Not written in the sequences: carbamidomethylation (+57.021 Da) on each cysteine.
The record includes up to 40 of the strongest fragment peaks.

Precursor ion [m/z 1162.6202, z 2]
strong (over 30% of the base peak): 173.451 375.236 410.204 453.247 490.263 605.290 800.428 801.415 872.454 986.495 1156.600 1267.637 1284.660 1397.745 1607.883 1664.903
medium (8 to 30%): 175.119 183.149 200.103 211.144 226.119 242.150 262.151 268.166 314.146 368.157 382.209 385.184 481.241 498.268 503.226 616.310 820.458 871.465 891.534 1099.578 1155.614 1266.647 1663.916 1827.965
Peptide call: LAGANAYGPIIQGLNAPVNDLSR (confidence 90%)
Mods: none | Calculated mass: 2323.2284 Da | Bond coverage: 10 of 22 | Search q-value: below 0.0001 | Protein: Phosphate acetyltransferase (pta, D5RD20) | Position in protein: 290-312 | Protein's organism: Fusobacterium nucleatum | Neutral mass: 2323.226 Da | Order not shown by the fragments: L1-G3, A4-A6, G8-Q12, G13-N15, P17-N19
Fragment annotation:
y1: 175.119
int AGA: 200.103
b3: 242.150
y2: 262.151
int GPI: 268.166
int AGAN: 314.146
y3: 375.236
int NAPV: 382.209
b5-NH3: 410.204
b6-NH3: 481.241
y4: 490.263
b6: 498.268
y7: 800.428
y8: 871.465
y11: 1155.614
y12-NH3: 1266.647
y16: 1663.916

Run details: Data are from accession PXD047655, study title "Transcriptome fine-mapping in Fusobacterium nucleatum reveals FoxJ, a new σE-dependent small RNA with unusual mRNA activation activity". The sample was prepared from Fusobacterium nucleatum subsp. nucleatum ATCC 23726. Recorded for this sample: strain: ATCC 23726; material: cells; genome: NZ_CP028109.1. Cleaved with trypsin. Fragmentation by HCD; spectra measured on Orbitrap Fusion.